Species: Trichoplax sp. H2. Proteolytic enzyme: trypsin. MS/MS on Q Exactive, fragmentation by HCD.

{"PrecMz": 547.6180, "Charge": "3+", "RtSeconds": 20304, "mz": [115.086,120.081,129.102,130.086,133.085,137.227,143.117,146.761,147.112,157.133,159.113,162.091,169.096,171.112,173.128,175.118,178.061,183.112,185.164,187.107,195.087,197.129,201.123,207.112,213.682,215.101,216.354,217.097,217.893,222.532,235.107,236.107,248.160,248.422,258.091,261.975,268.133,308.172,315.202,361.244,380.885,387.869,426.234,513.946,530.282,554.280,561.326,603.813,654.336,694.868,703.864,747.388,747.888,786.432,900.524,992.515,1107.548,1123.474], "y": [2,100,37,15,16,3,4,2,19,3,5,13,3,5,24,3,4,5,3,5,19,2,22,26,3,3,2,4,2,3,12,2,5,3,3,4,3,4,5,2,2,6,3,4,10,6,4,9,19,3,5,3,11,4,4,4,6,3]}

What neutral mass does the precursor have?
Result 1639.832 Da; calc: (m/z − 1.00728) × 3.

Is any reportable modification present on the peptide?
The answer is no.

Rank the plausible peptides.
FSVTVDTSKDAELTK (0.99)

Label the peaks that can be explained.
imm(F) = 120.081, y1-H2O = 129.102, y1-NH3 = 130.086, y1 = 147.112, int(SV-CO) = 159.113, int(SV-H2O) = 169.096, int(VT-CO) = 173.128, int(VT-H2O) = 183.112, int(SV) = 187.107, int(VT) = 201.123, a2 = 207.112, int(VD) = 215.101, b2-H2O = 217.097, b2 = 235.107, y2 = 248.160, y3 = 361.244, y10 2+ = 554.280, y5 = 561.326, y11 2+ = 603.813, y12 2+ = 654.336, y13-H2O 2+ = 694.868, y13 2+ = 703.864, y14 2+ = 747.388, y7-H2O = 786.432, y9 = 992.515, y10 = 1107.548

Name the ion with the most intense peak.
Ion imm(F) is the peak at m/z 120.081: the immonium ion of phenylalanine.

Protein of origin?
T-complex protein 1 subunit gamma (TRIADDRAFT_50033, B3RS97, Trichoplax adhaerens), residues 139 to 153.

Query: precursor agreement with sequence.
Calculated m/z: 547.6174; error: +1.0 ppm.